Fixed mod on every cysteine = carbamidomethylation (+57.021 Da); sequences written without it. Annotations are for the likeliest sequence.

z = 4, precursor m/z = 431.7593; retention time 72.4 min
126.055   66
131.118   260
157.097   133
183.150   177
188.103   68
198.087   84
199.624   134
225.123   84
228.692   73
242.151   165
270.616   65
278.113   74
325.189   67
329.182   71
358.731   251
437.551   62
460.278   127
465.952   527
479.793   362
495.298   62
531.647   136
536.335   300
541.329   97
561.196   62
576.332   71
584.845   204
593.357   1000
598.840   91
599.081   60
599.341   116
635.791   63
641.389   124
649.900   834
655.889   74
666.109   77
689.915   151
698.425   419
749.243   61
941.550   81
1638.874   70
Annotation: 593.36 = y(10)(2+) | 649.90 = y(11)(2+) | 465.95 = y(12)(3+) | 698.43 = y(12)(2+) | 479.79 = y(8)(2+) | 536.34 = y(9)(2+) | 358.73 = y(6)(2+) | 584.85 = y(10)-NH3(2+) | 242.15 = b(2) | 689.92 = y(12)-NH3(2+) | 641.39 = y(11)-NH3(2+) | 225.12 = b(2)-NH3 | 941.55 = y(8)-NH3 | 329.18 = b(3) | 325.19 = int. PLN
Peptide matches:
1. LQSPLNILERRKSVA, firm
Modified residues: none; Molecular formula: C75H134N24O22; Calculated mass: 1723.0105 Da; Precursor mass error: -1.4 ppm; Intensity explained: 66%; Backbone bonds with an ion: 7 of 14; Protein: AT-rich interactive domain-containing protein 4A isoform X2 (LOC113504862, A0A7E5WQX1); Protein positions: 1346-1360

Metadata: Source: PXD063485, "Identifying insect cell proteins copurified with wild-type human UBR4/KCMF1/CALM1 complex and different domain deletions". Source organism: Trichoplusia ni. Sample conditions: strain: High Five cells; material: purified recombinant human UBR4/KCMF1/CALM1 complex with copurified insect proteins; extract: HisTrap affinity and size-exclusion purification. The proteins underwent Asp-N digestion. The fragmentation method was HCD, and the measurements were made on Orbitrap Exploris 480.